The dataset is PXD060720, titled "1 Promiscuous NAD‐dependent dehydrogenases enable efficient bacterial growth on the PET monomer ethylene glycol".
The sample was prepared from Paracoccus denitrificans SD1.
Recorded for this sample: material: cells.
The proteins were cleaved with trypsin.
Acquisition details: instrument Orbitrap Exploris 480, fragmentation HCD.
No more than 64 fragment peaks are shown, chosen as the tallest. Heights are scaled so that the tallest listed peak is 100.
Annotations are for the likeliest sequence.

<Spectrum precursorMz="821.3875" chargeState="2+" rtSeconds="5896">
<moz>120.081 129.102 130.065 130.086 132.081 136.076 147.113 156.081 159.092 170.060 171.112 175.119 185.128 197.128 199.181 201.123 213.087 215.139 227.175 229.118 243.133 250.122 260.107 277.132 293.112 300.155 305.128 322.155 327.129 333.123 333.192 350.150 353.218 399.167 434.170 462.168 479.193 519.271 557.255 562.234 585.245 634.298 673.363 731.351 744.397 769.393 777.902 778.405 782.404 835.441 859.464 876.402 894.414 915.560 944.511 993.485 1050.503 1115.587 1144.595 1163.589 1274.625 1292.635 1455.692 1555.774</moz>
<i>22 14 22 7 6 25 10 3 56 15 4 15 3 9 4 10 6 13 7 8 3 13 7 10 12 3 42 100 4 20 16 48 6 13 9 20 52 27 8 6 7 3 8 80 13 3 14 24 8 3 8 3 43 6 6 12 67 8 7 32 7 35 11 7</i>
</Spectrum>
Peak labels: 147.113: y(1) +K; 333.192: y(2) +W; 519.271: y(3) +W; 634.298: y(4) +D; 731.351: y(5) +P; 894.414: y(6) +Y; 993.485: y(7) +V; 1050.503: y(8) +G; 1163.589: y(9) +I; 1292.635: y(10) +E; 1455.692: y(11) +Y; 350.150: b(2) +WY; 479.193: b(3) +E; 129.102: y(1)-H2O; 130.086: y(1)-NH3; 876.402: y(6)-H2O; 1274.625: y(10)-H2O; 322.155: a(2); 171.112: int(IG); 213.087: int(PD); 215.139: int(EI-CO); 243.133: int(EI); 293.112: int(YE); 300.155: int(EIG); 399.167: int(PDW); 585.245: int(PDWW); 136.076: Imm-Y; 159.092: Imm-W
Interpretation: WYEIGVYPDWWK
Confidence: confident, 99%
Mods: none | Formula: C84H104N16O19 | Matched intensity: 65% | Cleavages seen: 11 of 11 | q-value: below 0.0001 | Protein match: 5-dehydro-2-deoxygluconokinase (Pden_1676, A1B2M9) | Residues: 519-530 | Species: Paracoccus denitrificans | Observed mass: 1640.760 Da | Residues whose order the peaks leave open: none